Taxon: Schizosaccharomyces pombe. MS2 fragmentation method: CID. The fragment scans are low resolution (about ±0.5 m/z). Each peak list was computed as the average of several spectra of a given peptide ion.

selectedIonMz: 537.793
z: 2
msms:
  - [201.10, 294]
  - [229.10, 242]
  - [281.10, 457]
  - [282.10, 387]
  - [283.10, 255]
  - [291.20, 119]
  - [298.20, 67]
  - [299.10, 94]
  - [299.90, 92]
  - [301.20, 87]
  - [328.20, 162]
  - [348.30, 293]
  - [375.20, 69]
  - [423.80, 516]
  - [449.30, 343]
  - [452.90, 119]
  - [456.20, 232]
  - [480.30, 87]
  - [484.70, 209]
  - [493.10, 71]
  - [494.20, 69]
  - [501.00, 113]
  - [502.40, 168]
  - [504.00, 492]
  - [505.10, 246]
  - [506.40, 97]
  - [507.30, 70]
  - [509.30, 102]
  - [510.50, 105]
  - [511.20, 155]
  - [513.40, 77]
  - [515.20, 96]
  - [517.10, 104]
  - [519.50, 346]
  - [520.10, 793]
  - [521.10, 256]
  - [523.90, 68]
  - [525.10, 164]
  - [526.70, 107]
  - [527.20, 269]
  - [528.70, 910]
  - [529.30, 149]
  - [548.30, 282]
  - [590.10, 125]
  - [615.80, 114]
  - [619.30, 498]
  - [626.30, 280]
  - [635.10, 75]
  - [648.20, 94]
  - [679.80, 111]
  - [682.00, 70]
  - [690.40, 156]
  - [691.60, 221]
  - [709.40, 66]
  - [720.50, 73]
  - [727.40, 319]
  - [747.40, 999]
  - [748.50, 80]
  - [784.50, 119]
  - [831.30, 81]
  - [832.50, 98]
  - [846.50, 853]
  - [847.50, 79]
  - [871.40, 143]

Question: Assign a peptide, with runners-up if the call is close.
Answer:
1. DIVGAAVTGSGK - secure

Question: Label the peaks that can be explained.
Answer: {"y9": 747.40, "parent-H2O^2+": 528.70, "y10": 846.50, "y10^2+": 423.80, "y7": 619.30, "y5": 449.30, "b8": 727.40, "a2": 201.10, "y4": 348.30, "y6": 548.30, "b7": 626.30, "b6": 527.20, "b2": 229.10, "b5": 456.20, "b3": 328.20, "y8": 690.40, "b10": 871.40, "y3": 291.20, "b9": 784.50, "b6-H2O": 509.30, "y11^2+": 480.30, "y9 isotope": 748.50, "y10 isotope": 847.50, "b8-H2O": 709.40}

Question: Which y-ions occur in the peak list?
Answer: y3, y4, y5, y6, y7, y8, y9, y10 and y11.

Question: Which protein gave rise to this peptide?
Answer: ATP-dependent RNA helicase drs1 (drs1, Q09903), residues 298 to 309.

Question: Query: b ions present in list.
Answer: b2, b3, b5, b6, b7, b8, b9 and b10.